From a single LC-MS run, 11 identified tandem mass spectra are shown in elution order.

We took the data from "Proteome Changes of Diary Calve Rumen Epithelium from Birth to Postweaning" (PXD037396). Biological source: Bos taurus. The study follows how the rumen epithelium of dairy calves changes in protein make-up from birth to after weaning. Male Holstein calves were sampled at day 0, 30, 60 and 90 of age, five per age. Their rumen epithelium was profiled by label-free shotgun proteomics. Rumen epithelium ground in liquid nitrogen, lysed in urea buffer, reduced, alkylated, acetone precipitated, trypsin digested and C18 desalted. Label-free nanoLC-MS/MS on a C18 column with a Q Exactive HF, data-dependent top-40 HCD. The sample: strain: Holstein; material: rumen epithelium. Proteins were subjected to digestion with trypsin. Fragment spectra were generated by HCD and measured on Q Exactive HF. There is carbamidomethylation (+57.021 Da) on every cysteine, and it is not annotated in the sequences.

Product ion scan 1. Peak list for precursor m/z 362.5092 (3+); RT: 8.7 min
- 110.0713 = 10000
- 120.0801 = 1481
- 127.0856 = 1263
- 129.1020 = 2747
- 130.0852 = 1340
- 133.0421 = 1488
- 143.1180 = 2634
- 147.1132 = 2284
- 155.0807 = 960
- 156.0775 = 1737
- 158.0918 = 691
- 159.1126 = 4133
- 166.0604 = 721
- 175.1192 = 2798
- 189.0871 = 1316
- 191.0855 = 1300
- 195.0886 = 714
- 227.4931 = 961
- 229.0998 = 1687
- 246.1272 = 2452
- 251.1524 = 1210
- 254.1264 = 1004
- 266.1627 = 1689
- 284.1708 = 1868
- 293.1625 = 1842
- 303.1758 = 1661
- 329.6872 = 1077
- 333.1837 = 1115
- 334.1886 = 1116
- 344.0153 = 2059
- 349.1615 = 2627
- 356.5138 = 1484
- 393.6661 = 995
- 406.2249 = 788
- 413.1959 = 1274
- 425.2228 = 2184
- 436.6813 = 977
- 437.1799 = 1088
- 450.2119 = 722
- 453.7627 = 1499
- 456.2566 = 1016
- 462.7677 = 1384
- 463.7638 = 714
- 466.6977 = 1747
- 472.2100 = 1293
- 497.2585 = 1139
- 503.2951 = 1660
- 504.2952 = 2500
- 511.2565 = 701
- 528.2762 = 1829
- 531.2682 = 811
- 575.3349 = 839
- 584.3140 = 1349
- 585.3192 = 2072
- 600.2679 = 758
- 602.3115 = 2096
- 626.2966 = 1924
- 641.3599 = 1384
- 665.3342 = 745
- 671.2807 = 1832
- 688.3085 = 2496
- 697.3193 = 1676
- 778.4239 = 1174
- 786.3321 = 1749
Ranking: {"SVLCEGHQR": 0.99}
Protein match: Probable cytosolic iron-sulfur protein assembly protein CIAO1 (CIAO1, Q32PJ6)
Peak annotations:
175.12,y1
303.18,y2
497.26,y4
626.30,y5
786.33,y6
393.67,y6++
450.21,y7++
158.09,y1-NH3
159.11,a2
110.07,imm H
133.04,imm C(cam)

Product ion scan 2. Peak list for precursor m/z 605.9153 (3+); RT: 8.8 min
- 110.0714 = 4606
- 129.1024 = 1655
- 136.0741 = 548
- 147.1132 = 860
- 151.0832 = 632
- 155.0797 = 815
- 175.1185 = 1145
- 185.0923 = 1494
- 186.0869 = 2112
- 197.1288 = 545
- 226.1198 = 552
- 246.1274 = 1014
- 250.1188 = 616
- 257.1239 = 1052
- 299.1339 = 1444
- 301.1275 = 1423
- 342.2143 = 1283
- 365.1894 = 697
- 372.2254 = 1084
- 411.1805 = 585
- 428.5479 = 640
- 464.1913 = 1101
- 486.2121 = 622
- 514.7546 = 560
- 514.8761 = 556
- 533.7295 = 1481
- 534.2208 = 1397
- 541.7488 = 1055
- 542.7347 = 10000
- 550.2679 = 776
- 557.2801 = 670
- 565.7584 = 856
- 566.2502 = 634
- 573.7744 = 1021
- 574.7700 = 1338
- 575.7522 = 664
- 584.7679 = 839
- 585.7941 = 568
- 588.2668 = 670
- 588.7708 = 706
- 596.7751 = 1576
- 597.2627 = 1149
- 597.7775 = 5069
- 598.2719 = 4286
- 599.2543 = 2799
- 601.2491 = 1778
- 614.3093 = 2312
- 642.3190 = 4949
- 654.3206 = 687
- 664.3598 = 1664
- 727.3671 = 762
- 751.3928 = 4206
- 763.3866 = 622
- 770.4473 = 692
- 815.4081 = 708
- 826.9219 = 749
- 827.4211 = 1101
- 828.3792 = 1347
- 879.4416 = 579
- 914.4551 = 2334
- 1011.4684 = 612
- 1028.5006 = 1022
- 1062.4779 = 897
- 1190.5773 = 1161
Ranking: {"CLHCSDNTGGIHCER": 0.90}
Protein match: Laminin subunit gamma-2 (LAMC2, A0AAA9ST58)
Peak annotations:
175.12,y1
464.19,y3
601.25,y4
301.13,y4++
828.38,y7
514.88,y13+++
411.18,b3
246.13,a2
110.07,imm H

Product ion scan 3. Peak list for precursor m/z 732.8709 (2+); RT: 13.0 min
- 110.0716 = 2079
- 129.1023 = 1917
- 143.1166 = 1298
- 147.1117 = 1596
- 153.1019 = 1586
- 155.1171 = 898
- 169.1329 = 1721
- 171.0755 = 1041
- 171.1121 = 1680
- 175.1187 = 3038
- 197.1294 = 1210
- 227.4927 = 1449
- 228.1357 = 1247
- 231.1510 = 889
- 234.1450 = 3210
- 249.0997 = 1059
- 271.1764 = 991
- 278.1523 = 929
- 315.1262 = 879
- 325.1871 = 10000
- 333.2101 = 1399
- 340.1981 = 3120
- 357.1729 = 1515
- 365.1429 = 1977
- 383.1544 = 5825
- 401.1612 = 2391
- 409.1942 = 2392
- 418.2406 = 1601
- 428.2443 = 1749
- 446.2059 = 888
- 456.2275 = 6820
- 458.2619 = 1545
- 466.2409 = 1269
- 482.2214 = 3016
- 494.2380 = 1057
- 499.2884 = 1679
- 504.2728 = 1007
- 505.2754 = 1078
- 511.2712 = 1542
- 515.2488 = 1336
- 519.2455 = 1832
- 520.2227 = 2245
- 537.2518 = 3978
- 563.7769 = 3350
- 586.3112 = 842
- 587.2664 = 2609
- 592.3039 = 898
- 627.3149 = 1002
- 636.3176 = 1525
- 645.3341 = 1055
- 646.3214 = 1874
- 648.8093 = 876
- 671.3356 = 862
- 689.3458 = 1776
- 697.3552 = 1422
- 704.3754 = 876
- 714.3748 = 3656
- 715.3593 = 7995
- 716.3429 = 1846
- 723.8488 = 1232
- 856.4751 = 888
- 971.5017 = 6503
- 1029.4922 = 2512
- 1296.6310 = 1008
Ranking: {"LNEHPSSNWRPK": 0.90}
Protein match: Laminin subunit gamma-2 (LAMC2, A0AAA9ST58)
Peak annotations:
147.11,y1
971.50,y8
228.14,b2
357.17,b3
494.24,b4
129.10,y1-H2O
466.24,a4
110.07,imm H

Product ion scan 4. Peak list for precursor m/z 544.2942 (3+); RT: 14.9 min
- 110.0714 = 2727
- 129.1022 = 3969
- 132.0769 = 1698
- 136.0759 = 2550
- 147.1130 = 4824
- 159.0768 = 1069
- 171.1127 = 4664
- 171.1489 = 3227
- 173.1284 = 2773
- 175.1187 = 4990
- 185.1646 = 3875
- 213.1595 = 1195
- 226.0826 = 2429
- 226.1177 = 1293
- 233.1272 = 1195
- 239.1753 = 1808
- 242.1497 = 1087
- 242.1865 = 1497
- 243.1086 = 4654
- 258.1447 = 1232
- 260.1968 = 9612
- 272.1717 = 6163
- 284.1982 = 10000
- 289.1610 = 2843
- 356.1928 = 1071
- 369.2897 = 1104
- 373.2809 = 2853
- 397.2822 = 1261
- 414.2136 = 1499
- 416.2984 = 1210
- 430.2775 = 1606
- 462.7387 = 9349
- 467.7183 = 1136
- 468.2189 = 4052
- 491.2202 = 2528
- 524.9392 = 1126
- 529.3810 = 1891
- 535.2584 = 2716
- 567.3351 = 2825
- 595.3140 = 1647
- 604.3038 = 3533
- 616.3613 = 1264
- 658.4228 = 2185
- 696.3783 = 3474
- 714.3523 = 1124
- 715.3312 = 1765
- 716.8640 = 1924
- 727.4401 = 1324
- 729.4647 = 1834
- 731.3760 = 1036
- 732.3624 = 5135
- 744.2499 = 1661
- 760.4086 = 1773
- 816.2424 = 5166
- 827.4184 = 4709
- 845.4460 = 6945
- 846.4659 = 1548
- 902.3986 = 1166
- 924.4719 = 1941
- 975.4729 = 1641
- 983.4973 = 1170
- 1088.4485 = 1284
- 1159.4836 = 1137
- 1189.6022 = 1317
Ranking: {"VVDKDSEEAEIIRK": 0.90}
Protein match: Poly [ADP-ribose] polymerase 1 (PARP1, P18493)
Peak annotations:
147.11,y1
416.30,y3
529.38,y4
658.42,y5
729.46,y6
1189.60,y10
595.31,y10++
716.86,y12++
902.40,b8
129.10,y1-H2O
171.15,a2

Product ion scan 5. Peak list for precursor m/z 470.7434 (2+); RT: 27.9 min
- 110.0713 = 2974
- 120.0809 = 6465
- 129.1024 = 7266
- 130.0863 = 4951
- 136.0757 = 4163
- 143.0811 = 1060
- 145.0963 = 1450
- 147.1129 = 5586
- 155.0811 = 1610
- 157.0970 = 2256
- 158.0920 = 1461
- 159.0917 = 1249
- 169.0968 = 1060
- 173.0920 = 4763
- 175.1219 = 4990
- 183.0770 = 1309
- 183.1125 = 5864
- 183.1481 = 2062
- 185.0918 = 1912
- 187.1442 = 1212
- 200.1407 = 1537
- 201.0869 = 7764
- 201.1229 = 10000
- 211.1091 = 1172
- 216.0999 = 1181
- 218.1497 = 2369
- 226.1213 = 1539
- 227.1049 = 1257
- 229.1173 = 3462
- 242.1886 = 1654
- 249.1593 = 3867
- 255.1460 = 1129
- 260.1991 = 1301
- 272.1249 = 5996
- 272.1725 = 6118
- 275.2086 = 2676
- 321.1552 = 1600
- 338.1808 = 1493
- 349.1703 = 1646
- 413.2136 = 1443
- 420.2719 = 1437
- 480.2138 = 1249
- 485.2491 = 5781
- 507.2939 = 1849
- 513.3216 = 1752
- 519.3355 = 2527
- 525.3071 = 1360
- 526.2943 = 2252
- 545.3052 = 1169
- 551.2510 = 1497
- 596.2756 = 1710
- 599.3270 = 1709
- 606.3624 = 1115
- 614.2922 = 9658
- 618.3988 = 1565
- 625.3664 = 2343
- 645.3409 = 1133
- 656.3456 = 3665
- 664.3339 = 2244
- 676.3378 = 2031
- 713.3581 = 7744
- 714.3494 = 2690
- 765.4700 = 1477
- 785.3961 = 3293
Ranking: {"LYLAMSDK": 0.90}
Protein match: Nesprin-2 (SYNE2, F1MF78)
Peak annotations:
147.11,y1
349.17,y3
480.21,y4
551.25,y5
664.33,y6
129.10,y1-H2O
130.09,y1-NH3
249.16,a2
136.08,imm Y

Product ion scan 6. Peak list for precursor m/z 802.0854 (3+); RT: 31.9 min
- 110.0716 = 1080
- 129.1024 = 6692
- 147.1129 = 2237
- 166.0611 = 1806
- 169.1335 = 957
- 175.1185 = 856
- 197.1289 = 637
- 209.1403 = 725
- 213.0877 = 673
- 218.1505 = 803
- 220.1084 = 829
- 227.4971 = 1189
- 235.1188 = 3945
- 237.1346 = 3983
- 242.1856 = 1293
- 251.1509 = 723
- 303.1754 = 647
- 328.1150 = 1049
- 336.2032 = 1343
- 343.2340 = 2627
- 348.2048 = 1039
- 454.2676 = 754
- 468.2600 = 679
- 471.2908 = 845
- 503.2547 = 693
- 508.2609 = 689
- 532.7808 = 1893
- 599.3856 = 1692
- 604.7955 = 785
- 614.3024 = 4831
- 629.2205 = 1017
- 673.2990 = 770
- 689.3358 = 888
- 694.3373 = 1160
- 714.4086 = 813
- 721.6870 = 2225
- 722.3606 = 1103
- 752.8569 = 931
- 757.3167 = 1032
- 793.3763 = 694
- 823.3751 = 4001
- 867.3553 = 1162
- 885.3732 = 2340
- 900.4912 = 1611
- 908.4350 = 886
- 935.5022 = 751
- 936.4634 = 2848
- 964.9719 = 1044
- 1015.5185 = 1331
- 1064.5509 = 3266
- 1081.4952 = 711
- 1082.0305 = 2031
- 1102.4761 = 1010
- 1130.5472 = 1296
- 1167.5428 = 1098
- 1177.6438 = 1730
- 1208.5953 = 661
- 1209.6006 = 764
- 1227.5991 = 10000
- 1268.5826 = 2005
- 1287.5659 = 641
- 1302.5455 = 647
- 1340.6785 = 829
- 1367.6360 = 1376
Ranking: {"IKPHLMSQELPDDWDKQPVK": 0.99}
Protein match: Protein disulfide-isomerase (P4HB, P05307)
Peak annotations:
147.11,y1
343.23,y3
471.29,y4
599.39,y5
714.41,y6
900.49,y7
1015.52,y8
508.26,y8++
1130.55,y9
1227.60,y10
614.30,y10++
1340.68,y11
908.44,y15++
964.97,y16++
689.34,y17+++
1082.03,y18++
721.69,y18+++
242.19,b2
935.50,b8
468.26,b8++
1064.55,b9
532.78,b9++
1177.64,b10
129.10,y1-H2O
454.27,y4-NH3
1209.60,y10-H2O
169.13,int(PV-CO)
197.13,int(PV)
213.09,int(PD)
235.12,int(PH)
251.15,int(HL)
328.12,int(PDD)
348.20,int(PHL)
629.22,int(PDDWD)
694.34,int(PHLMSQ)
757.32,int(PDDWDK)
110.07,imm H

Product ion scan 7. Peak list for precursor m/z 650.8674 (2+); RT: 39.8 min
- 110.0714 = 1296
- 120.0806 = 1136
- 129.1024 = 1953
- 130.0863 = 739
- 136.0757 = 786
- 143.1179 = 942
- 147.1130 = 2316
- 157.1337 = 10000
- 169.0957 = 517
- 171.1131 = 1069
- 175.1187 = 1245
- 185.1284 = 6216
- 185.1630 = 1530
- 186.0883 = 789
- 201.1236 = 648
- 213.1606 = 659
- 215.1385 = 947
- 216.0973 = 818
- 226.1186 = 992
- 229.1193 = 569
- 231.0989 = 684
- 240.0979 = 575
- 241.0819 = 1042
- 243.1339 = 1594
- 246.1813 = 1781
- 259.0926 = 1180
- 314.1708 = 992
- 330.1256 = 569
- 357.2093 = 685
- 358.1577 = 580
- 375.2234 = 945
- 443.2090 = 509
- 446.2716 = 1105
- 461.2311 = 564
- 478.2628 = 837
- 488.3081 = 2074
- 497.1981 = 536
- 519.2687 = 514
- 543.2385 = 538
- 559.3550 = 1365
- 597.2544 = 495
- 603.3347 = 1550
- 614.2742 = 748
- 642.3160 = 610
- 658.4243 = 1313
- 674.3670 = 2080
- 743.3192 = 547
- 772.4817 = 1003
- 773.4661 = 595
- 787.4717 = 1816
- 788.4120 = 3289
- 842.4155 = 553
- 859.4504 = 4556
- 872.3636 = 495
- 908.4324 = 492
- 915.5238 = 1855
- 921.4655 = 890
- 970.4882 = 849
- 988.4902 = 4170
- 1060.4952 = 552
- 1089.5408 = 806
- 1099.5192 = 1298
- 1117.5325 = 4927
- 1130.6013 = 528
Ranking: {"GLSQQEVISALR": 0.90}
Peak annotations:
175.12,y1
446.27,y4
559.36,y5
658.42,y6
787.47,y7
915.52,y8
171.11,b2
143.12,a2

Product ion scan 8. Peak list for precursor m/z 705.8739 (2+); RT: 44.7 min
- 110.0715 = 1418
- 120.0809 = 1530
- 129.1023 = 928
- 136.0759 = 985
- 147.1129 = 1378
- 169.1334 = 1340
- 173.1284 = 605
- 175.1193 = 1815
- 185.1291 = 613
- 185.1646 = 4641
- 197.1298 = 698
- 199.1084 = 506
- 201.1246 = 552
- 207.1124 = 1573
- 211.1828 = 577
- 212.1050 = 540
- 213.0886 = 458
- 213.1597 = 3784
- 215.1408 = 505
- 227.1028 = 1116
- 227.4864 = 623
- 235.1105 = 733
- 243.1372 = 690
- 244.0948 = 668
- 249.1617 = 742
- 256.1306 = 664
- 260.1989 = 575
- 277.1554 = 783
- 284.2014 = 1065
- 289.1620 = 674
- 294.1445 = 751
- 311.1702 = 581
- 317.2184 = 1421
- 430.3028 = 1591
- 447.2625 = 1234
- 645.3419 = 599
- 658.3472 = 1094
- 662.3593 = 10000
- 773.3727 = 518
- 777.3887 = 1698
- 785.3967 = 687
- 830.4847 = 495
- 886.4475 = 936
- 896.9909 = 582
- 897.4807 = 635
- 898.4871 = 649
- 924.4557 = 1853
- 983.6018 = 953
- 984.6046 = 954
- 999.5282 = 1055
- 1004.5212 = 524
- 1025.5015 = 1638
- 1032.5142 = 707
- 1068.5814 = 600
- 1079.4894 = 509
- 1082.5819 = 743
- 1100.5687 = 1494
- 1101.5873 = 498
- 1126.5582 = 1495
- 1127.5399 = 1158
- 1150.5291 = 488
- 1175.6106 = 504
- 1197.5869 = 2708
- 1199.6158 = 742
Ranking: {"NPVTTLLECVHK": 0.90}
Protein match: Double-stranded RNA-specific adenosine deaminase (ADAR, A0AAA9S255)
Peak annotations:
147.11,y1
785.40,y6
898.49,y7
999.53,y8
1100.57,y9
212.11,b2
311.17,b3
129.10,y1-H2O
1082.58,y9-H2O
294.14,b3-NH3
110.07,imm H
Further peaks fit a co-eluting peptide: VLATTFDPYLGGR, charge 2, m/z 705.37; its peaks: y1 175.12, b2 213.16, y3 289.16, y6 662.36, y7 777.39, y8 924.46, y9 1025.50, y10 1126.56, y11 1197.59

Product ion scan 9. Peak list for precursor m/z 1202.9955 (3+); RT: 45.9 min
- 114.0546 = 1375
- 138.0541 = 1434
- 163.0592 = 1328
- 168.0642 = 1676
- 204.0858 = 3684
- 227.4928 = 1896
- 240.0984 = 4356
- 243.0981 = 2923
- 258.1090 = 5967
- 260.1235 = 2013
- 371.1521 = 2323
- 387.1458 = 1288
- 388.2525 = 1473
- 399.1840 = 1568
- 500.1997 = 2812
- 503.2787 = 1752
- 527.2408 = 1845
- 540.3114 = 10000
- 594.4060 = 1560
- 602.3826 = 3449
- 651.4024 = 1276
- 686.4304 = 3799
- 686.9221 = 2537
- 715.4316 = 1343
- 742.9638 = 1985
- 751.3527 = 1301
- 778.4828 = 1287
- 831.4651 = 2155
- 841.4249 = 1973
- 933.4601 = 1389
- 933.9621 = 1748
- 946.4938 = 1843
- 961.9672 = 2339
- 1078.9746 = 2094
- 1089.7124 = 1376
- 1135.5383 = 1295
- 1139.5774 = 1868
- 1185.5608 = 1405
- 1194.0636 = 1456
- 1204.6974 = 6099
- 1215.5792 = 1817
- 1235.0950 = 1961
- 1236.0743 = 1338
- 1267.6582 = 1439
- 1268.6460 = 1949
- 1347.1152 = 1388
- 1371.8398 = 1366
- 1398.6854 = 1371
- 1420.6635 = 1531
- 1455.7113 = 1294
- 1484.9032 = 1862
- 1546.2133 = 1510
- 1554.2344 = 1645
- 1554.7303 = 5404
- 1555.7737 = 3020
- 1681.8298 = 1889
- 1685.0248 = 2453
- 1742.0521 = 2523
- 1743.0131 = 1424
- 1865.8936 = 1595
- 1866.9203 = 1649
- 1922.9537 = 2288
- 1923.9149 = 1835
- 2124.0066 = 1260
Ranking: {"RKPVLPALTINPAIAEGPSPTSEGASEAHLVDLQK": 0.90}
Protein match: Dual specificity mitogen-activated protein kinase kinase 2 (MAP2K2, Q17QH2)
Peak annotations:
388.25,y3
503.28,y4
715.43,y6
1267.66,y12
1681.83,y16
841.42,y16++
1865.89,y18
933.46,y18++
1922.95,y19
961.97,y19++
594.41,b5
1089.71,b10
602.38,b11++
1371.84,b13
686.43,b13++
1484.90,b14
742.96,b14++
778.48,b15++
1685.02,b16
1742.05,b17
240.10,int(AEG-H2O)
258.11,int(AEG)
371.15,int(EGPS)
933.96,y18++ 13C

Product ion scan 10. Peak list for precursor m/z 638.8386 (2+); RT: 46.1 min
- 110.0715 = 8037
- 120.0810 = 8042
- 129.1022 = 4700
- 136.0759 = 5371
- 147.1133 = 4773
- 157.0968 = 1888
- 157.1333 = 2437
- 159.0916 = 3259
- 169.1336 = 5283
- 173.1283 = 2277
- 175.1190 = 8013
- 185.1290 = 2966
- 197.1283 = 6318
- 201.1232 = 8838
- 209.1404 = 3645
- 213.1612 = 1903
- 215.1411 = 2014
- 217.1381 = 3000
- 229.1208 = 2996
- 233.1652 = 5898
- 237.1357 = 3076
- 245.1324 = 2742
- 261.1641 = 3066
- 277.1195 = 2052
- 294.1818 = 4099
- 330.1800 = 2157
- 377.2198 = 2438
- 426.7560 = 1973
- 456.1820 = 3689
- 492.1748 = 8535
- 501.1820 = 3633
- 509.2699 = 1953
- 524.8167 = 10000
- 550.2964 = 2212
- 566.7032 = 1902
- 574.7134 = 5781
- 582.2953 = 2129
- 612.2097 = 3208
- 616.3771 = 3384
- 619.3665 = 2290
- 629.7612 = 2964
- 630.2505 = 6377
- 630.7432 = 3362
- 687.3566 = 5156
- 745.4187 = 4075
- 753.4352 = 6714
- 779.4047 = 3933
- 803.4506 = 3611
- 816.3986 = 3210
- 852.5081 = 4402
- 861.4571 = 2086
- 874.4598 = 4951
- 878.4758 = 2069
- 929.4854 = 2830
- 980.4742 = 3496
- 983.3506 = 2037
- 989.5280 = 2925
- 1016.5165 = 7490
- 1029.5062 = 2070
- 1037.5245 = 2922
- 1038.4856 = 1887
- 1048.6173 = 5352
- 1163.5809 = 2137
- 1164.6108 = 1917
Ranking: {"IFSLEHDIFR": 0.99}
Protein match: Long-chain specific acyl-CoA dehydrogenase, mitochondrial (ACADL, A0AAA9U0U6)
Peak annotations:
175.12,y1
550.30,y4
687.36,y5
816.40,y6
929.49,y7
1016.52,y8
1163.58,y9
582.30,y9++
330.18,b3-H2O
233.17,a2
110.07,imm H
120.08,imm F

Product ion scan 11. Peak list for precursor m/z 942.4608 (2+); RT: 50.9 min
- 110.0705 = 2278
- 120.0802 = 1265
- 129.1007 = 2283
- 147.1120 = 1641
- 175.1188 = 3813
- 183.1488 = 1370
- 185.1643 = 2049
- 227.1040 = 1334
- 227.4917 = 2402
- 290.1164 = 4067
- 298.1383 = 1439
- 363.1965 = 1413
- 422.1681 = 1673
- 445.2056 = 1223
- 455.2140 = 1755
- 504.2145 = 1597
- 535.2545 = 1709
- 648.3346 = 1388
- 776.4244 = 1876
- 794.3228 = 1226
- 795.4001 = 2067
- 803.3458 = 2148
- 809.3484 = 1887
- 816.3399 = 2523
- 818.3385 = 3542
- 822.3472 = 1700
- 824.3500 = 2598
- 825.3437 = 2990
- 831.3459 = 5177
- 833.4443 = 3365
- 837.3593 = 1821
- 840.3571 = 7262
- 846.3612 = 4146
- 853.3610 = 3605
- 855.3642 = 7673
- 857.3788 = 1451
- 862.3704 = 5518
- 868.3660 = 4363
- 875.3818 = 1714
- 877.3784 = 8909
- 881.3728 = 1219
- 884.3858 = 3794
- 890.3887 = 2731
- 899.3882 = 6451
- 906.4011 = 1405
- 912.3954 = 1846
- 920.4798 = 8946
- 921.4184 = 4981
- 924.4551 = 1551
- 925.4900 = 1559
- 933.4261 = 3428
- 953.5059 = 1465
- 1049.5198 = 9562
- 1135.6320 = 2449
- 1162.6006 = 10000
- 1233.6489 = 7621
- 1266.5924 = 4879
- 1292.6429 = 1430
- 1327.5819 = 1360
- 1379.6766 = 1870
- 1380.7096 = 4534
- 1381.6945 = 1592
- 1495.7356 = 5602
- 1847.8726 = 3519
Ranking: {"TGMVDFALESGGGSVLSTR": 0.99}
Protein match: Sad1 and UNC84 domain containing 1 (SUN1, A0AAA9TPL0)
Peak annotations:
175.12,y1
363.20,y3
776.42,y8
833.44,y9
920.48,y10
1049.52,y11
1162.60,y12
1233.65,y13
1380.71,y14
1495.74,y15
290.12,b3
504.21,b5
120.08,imm F